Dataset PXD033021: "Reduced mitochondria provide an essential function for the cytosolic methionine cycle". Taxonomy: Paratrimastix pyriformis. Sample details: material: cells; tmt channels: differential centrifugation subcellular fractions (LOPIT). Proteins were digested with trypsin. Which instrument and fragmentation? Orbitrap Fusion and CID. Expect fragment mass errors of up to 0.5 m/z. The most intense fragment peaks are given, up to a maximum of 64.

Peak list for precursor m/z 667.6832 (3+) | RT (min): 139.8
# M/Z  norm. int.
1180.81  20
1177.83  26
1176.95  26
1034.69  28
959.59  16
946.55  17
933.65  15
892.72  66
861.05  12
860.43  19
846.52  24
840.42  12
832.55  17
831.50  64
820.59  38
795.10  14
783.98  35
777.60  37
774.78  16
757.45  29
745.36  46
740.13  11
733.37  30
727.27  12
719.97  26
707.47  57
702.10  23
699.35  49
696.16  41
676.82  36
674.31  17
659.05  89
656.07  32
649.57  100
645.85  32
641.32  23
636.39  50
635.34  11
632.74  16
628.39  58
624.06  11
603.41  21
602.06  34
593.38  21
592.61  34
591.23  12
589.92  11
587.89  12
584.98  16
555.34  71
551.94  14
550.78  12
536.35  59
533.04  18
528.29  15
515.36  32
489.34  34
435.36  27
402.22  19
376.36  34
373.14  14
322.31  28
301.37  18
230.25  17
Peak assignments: {"322.31": "y2", "435.36": "y3", "536.35": "y4", "649.57": "y5", "777.60": "y7", "892.72": "y8", "528.29": "y9^2+", "603.41": "b3", "674.31": "b4", "745.36": "b5", "946.55": "b7", "555.34": "b8^2+", "641.32": "b10^2+", "676.82": "b11^2+", "733.37": "b12^2+", "783.98": "b13^2+", "840.42": "b14^2+", "831.50": "b14-H2O^2+"}
First choice: (tmt)-MLEAASNYDGALTIFR
Est. probability: 99%
Not ruled out: n/a
Theoretical neutral mass: 2000.0240 Da | Explained intensity: 38% | Bond coverage: 11 of 15 | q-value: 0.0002 | Species: Paratrimastix pyriformis | Observed mass: 2000.028 Da | Order not shown by the fragments: M1-E3, S6-N7, F15-R16